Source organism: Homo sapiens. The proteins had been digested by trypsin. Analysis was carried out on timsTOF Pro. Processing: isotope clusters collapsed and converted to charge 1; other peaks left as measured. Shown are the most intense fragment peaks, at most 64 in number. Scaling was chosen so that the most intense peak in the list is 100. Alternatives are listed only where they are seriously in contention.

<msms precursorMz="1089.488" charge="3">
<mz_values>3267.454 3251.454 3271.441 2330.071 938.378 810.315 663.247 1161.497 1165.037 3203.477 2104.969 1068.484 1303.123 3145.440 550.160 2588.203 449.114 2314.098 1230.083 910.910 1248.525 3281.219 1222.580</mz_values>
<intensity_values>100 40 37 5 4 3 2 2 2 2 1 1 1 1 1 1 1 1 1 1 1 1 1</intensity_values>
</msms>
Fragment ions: 1165.04 y21++, 449.11 b3 +C(cys)PE, 550.16 b4 +T, 663.25 b5 +L, 810.32 b6 +F, 938.38 b7 +Q, 1068.48 y9-H2O
Top hit: C(cys)PETLFQPSFIGM(ox)ESAGIHETTYNSIMK
Confidence: very low
Alternative assignments: C(cys)PETLFQPSFIGMESAGIHETTYNSIM(ox)K - very low; C(cys)PETLFQP(ox)SFIGMESAGIHETTYNSIMK - very low
Same sequence; the site is what is uncertain.
Observed mass: 3265.442 Da